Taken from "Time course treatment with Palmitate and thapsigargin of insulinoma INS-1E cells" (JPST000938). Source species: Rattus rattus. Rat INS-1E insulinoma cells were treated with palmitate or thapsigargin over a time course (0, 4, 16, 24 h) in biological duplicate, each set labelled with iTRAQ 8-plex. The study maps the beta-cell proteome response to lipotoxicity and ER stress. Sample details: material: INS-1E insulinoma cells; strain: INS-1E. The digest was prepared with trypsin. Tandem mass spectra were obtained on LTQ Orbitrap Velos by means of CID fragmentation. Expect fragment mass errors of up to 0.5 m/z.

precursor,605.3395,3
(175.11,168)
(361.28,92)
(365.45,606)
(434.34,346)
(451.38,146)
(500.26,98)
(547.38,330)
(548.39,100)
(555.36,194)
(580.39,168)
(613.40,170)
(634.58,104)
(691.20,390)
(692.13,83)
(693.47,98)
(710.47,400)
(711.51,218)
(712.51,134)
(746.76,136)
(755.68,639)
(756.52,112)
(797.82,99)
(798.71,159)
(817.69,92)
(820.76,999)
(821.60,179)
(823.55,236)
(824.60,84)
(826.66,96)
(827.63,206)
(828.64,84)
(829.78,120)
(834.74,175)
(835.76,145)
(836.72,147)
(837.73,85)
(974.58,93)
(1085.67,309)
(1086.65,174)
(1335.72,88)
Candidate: [iTRAQ8plex]-ELYLFDVLRADR
Confidence: 0.99
PTMs: an iTRAQ 8-plex tag on the N-terminus; Chemical formula: C76[13C]7H132N21[15N]O23; Theoretical neutral mass: 1813.0041 Da; Share of listed intensity explained: 60%; Cleavages seen: 7 of 11; From protein: Asparagine synthetase [glutamine-hydrolyzing] (Asns, P49088); Protein positions: 396-407; Observed mass: 1812.997 Da; Order taken from the database: F5-D6, V7-R9, A10-D11
Peak identities: 175.11 -> y1; 361.28 -> y3; 365.45 -> y6(2+); 634.58 -> y10(2+); 691.20 -> y11(2+); 434.34 -> b1; 547.38 -> b2; 710.47 -> b3; 823.55 -> b4; 1085.67 -> b6; 820.76 -> b11(2+); 500.26 -> y4-17; 613.40 -> y5-17; 974.58 -> y8-17; 693.47 -> b3-17; 548.39 -> b2 13C; 711.51 -> b3 13C; 824.60 -> b4 13C; 1086.65 -> b6 13C